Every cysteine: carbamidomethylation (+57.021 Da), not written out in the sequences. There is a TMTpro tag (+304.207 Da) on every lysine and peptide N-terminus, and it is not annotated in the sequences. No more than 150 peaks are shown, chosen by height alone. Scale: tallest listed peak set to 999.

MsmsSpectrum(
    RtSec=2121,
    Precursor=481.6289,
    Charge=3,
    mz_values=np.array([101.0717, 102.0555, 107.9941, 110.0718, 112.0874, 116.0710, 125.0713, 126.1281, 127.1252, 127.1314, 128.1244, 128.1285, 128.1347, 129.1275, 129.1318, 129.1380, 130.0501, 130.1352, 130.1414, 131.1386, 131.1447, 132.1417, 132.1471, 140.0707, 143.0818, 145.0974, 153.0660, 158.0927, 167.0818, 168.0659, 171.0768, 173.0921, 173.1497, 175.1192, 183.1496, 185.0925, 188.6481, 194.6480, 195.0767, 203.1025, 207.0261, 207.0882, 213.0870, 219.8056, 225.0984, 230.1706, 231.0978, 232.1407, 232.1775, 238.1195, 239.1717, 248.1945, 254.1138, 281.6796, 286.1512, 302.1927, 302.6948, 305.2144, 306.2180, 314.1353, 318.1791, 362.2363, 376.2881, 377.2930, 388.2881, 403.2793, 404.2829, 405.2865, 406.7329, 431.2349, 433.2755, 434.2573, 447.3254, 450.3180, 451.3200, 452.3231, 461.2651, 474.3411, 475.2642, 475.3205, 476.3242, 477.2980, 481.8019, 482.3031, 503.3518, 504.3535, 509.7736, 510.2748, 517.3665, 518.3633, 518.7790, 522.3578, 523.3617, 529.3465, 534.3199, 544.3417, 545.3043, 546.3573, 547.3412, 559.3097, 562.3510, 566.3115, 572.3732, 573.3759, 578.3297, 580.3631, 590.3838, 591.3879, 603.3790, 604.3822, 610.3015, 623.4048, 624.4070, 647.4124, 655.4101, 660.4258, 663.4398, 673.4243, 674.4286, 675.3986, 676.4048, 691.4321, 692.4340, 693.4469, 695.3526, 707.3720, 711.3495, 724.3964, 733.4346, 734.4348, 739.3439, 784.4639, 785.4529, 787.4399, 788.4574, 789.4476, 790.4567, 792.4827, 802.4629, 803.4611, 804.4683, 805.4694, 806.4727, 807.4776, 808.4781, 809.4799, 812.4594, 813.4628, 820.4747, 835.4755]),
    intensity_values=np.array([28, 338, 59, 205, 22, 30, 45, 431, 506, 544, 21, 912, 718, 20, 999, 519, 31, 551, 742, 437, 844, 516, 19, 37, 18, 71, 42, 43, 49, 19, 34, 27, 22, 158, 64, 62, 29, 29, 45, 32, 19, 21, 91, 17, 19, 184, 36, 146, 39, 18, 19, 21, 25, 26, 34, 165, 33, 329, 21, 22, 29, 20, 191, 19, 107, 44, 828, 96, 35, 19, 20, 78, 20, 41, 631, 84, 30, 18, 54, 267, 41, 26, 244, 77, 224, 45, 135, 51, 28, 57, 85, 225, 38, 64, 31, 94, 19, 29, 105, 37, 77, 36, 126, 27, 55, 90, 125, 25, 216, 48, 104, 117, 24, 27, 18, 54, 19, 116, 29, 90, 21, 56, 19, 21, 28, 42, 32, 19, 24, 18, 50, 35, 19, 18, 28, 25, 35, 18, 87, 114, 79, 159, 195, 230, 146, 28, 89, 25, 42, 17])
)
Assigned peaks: 451.3200 y1, 522.3578 y2, 623.4048 y3, 404.2829 b1, 503.3518 b2, 590.3838 b3, 691.4321 b4, 820.4747 b5, 734.4348 y4-18, 572.3732 b3-18, 673.4243 b4-18, 802.4629 b5-18, 376.2881 a1, 663.4398 a4, 792.4827 a5, 102.0555 E immonium, 305.2144 cleaved tag, 126.1281 reporter ion, 127.1252 reporter ion, 127.1314 reporter ion, 128.1244 reporter ion, 128.1285 reporter ion, 128.1347 reporter ion, 129.1275 reporter ion, 129.1318 reporter ion, 129.1380 reporter ion, 130.1352 reporter ion, 130.1414 reporter ion, 131.1386 reporter ion, 131.1447 reporter ion, 132.1417 reporter ion, 132.1471 reporter ion, 306.2180 cleaved tag isotope, 377.2930 a1 isotope, 405.2865 b1 isotope, 452.3231 y1 isotope, 504.3535 b2 isotope, 523.3617 y2 isotope, 573.3759 b3-18 isotope, 591.3879 b3 isotope, 624.4070 y3 isotope, 674.4286 b4-18 isotope, 692.4340 b4 isotope
Top hit: VVSTETAK (confidence 99%)
Formula: C51[13C]14H113N11[15N]4O20
Calculated mass: 1441.8637 Da
Mass error: +0.8 ppm
Share of listed intensity explained: 65%
Bonds covered: 7 of 7
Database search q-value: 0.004
Measured neutral mass: 1441.865 Da
Order not fixed by the main ion series: none
Likely also present: GLAEHHSVPIEK/4 at m/z 482.03, with 475.3205 b2, 546.3573 b3, 580.3631 y2, 675.3986 b4, 693.4469 y3, 812.4594 b5

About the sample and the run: Organism of origin: Arabidopsis thaliana. Nine-day-old seedlings were lysed in SDT buffer, digested with trypsin by FASP, and 100 µg peptides per sample were TMT-labelled. The pooled peptides were fractionated and analysed by LC-MS/MS on a Q Exactive HF. Experimental condition: material: seedlings; medium: MS solid medium. The proteins were cleaved with trypsin. Tandem mass spectra were obtained on Q Exactive HF by means of HCD fragmentation.